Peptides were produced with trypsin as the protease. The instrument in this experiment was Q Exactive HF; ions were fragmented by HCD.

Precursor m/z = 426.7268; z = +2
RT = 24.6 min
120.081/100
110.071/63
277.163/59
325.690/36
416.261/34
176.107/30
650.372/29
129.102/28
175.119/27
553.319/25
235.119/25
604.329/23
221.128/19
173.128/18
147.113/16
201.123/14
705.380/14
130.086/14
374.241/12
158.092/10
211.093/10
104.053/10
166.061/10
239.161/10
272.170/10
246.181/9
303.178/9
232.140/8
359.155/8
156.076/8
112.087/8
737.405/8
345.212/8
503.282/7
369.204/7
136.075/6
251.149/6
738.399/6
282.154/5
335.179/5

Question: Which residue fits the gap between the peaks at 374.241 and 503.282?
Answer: gap=129.041; residue=glutamate (E); residue mass=129.043

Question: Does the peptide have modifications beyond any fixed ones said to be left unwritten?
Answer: None to report.

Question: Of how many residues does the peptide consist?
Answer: Number of residues: 8.

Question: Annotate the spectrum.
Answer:
120.081	immonium F
129.102	y_1-H2O
604.329	y_6
221.128	a_2
147.113	y_1
705.380	y_7
130.086	y_1-NH3
374.241	y_4
246.181	y_2
359.155	TEGA internal
503.282	y_5

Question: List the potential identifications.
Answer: FTTEGAVK
Match confidence: firm
Could also be: n/a

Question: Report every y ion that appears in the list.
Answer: y1, y2, y4, y5, y6 and y7.